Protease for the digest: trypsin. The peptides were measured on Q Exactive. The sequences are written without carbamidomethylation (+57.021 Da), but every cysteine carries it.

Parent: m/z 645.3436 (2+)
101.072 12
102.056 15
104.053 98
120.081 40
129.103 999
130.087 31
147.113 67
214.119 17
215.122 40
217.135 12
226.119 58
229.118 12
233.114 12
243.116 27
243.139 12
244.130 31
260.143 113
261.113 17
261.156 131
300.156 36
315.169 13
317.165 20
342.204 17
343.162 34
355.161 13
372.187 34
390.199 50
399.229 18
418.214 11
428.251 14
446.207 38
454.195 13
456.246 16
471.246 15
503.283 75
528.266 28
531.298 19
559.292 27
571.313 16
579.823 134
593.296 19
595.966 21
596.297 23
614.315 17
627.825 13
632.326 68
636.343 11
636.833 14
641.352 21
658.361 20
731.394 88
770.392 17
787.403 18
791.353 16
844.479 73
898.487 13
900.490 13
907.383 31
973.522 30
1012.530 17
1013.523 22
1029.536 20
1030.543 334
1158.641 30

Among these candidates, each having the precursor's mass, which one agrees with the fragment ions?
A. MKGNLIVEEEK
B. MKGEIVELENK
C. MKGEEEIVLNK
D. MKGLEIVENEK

Best fit: B
Compare the matched b and y ions: 7 for A, 19 for B, 11 for C and 11 for D.

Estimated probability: 99%
Annotated peaks: 129.103 -> y1-H2O | 1030.543 -> y9 | 579.823 -> y10++ | 261.156 -> y2 | 260.143 -> b2 | 104.053 -> M immonium | 731.394 -> y6 | 503.283 -> y4 | 844.479 -> y7 | 632.326 -> y5 | 147.113 -> y1 | 390.199 -> y3 | 446.207 -> b4 | 300.156 -> internal-GEI | 372.187 -> y3-H2O | 130.087 -> y1-NH3 | 244.130 -> y2-NH3 | 973.522 -> y8 | 1158.641 -> y10 | 243.116 -> b2-NH3 | 559.292 -> b5 | 1013.523 -> y9-NH3 | 317.165 -> b3 | 658.361 -> b6 | 1029.536 -> b9 | 531.298 -> a5 | 399.229 -> internal-GEIV | 787.403 -> b7 | 342.204 -> internal-EIV | 614.315 -> y5-H2O | 571.313 -> y10-NH3++ | 102.056 -> E immonium | 471.246 -> internal-EIVE | 428.251 -> internal-KGEI | 636.833 -> p-NH3++ | 900.490 -> b8 | 315.169 -> internal-KGE | 229.118 -> internal-VE | 636.343 -> p-H2O++ | 418.214 -> a4